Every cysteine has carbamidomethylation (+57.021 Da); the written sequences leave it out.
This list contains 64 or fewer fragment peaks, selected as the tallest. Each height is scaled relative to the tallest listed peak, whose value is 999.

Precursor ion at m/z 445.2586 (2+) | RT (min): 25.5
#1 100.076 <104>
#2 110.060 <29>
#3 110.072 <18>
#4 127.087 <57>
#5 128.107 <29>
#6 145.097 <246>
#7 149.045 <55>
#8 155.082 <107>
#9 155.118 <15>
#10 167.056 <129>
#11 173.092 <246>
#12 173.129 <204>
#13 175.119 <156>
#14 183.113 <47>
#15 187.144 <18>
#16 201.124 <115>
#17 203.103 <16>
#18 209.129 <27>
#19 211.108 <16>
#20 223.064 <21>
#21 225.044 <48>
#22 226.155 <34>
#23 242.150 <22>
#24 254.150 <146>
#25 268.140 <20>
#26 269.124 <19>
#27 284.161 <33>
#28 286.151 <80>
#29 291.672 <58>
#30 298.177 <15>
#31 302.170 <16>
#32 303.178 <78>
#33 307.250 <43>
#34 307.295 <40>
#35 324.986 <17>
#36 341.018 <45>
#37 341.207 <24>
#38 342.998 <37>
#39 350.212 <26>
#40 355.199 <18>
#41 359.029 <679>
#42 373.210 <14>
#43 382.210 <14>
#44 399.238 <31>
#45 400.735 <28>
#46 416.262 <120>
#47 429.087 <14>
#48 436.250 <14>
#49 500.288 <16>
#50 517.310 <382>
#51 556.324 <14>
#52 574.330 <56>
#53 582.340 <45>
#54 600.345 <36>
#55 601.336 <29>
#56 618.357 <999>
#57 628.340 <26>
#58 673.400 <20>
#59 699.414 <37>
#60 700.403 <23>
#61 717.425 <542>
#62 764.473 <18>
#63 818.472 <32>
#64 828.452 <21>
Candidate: ATVTTLQR [99%]
Chemical formula: C37H68N12O13 | Theoretical neutral mass: 888.5029 Da | Precursor error: -0.3 ppm | Explained intensity: 68% | Bond coverage: 7 of 7 | Observed mass: 888.503 Da
Fragment assignments: 145.097 is a2, 155.082 is b2-H2O, 173.092 is b2, 173.129 is internal TV-CO, 175.119 is y1, 183.113 is internal TV-H2O, 201.124 is internal TV, 203.103 is internal TT, 242.150 is internal LQ, 254.150 is b3-H2O, 284.161 is internal TVT-H2O, 286.151 is y2-NH3, 302.170 is internal TVT, 303.178 is y2, 350.212 is y6-H2O++, 355.199 is b4-H2O, 373.210 is b4, 399.238 is y3-NH3, 400.735 is y7-H2O++, 416.262 is y3, 436.250 is p-H2O++, 500.288 is y4-NH3, 517.310 is y4, 600.345 is y5-H2O, 601.336 is y5-NH3, 618.357 is y5, 699.414 is y6-H2O, 700.403 is y6-NH3, 717.425 is y6, 818.472 is y7

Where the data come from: The sample comes from Ixodes ricinus. Recorded for this sample: material: whole tick protein extract (pooled ticks). Enzyme used for proteolysis: trypsin. Fragment spectra were generated by HCD and measured on Q Exactive HF.